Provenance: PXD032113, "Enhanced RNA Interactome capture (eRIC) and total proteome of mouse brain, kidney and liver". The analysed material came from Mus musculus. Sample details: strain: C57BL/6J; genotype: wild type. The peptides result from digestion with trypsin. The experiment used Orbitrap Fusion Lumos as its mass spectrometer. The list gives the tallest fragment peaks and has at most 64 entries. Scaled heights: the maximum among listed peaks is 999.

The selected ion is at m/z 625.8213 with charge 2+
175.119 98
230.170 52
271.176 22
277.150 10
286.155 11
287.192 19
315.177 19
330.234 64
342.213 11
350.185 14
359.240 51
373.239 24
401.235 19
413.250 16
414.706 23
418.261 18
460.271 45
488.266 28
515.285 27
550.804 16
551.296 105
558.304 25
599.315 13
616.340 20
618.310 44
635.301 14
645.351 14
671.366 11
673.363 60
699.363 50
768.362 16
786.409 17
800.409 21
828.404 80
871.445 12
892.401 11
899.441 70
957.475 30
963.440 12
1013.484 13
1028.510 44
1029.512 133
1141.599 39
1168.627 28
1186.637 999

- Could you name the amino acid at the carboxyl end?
  It is arginine (R).

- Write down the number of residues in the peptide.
  Peptide length = 9 residues.

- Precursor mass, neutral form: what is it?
  1249.628 Da [(m/z − 1.00728) × 2].

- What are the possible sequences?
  {"[+229.1629]-GNSM[+15.9949]QEALR": 0.99}

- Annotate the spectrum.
  y1 at 175.119, whole tag at 230.170, y2-NH3 at 271.176, b1 at 287.192, y3-NH3 at 342.213, y3 at 359.240, a2 at 373.239, b2 at 401.235, a3 at 460.271, b3 at 488.266, y5-NH3 at 599.315, y5 at 616.340, b4 at 635.301, b5-CH4SO at 699.363, y7-CH4SO at 786.409, b6-CH4SO at 828.404, b6 at 892.401, b7-CH4SO at 899.441, b7 at 963.440

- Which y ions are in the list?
  y1, y3 and y5.

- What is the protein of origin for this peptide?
  Ketohexokinase (Khk, P97328), residues 271 to 279.

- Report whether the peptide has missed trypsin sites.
  It has none.

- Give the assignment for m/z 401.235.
  m/z 401.235 is labelled b2, which refers to the first 2 residues (GN), charge 1+.